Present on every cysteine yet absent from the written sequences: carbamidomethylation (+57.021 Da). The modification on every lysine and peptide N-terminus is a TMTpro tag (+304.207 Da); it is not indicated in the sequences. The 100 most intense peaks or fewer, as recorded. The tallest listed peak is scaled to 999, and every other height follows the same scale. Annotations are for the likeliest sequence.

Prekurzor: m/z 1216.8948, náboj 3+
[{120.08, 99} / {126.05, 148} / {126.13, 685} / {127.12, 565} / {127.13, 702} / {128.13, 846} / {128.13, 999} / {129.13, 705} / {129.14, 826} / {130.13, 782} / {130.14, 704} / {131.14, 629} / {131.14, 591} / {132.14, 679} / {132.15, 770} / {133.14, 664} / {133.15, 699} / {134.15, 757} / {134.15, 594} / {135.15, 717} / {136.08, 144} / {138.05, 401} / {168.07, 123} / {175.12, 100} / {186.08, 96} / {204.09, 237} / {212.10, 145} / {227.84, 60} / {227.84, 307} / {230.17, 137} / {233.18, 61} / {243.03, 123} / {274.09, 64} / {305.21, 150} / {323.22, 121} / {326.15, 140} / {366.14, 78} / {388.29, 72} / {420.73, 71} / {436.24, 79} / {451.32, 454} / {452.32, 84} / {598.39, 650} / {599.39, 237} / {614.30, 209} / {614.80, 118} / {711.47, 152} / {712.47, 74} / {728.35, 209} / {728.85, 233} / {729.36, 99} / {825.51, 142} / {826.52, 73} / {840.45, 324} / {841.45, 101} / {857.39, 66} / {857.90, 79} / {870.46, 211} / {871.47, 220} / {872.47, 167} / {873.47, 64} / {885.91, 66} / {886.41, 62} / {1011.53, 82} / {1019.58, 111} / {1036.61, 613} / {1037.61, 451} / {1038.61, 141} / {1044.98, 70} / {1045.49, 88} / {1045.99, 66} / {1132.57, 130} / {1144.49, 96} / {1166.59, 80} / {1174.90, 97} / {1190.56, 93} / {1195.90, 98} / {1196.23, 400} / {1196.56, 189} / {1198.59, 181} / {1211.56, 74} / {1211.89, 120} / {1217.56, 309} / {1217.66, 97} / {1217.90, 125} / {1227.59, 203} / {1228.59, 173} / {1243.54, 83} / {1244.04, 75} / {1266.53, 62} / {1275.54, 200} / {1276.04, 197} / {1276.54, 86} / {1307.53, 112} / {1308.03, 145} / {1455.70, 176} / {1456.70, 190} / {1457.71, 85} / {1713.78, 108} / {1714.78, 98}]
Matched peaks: y1 +K at 451.32; y2 +F at 598.39; y3 +I at 711.47; y4 +N at 825.51; y6 +PN at 1036.61; b4 at 840.45; b4^2 at 420.73; b8 at 1227.59; b8^2 at 614.30; b10 +LD at 1455.70; b10^2 at 728.35; b12 +EE at 1713.78; b12^2 at 857.39; b13^2 +G at 885.91; y6-NH3 at 1019.58; y12-NH3^2 at 857.90; internal-PN at 212.10; internal-PNN at 326.15; imm. F at 120.08; imm. Y at 136.08; tag ion at 305.21; reporter at 126.13; reporter at 127.12; reporter at 127.13; reporter at 128.13; reporter at 128.13; reporter at 129.13; reporter at 129.14; reporter at 130.13; reporter at 130.14; reporter at 131.14; reporter at 131.14; reporter at 132.14; reporter at 132.15; reporter at 133.14; reporter at 133.15; reporter at 134.15; reporter at 134.15; reporter at 135.15; y1 isotope at 452.32; y2 isotope at 599.39; b8^2 isotope at 614.80; y3 isotope at 712.47; b10^2 isotope at 728.85; b10^2 2nd isotope at 729.36; y4 isotope at 826.52; b4 isotope at 841.45; b13^2 isotope at 886.41; y6 isotope at 1037.61; y6 2nd isotope at 1038.61; b8 isotope at 1228.59; b10 isotope at 1456.70; b10 2nd isotope at 1457.71; b12 isotope at 1714.78
First choice: TRYDSGQDLDEEGM[+15.9949]NM[+15.9949]GDFDPNNIFK [99%]
Molecular formula: C142[13C]14H236N36[15N]4O56S2; Backbone bonds with an ion: 10 of 25; Neutral mass: 3647.663 Da; Order taken from the database: T1-D4, S5-D8, L9-D10, M14-D20, P21-N22

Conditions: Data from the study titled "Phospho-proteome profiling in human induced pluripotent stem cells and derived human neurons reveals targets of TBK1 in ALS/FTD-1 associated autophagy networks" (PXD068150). Derived from Homo sapiens. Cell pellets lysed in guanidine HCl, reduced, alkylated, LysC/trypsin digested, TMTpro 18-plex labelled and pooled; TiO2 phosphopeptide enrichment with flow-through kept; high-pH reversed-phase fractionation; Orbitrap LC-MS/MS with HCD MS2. Experimental condition: method: TMTpro 18-plex, Orbitrap HCD MS2. Proteolytic enzyme: trypsin. Fragmentation by HCD.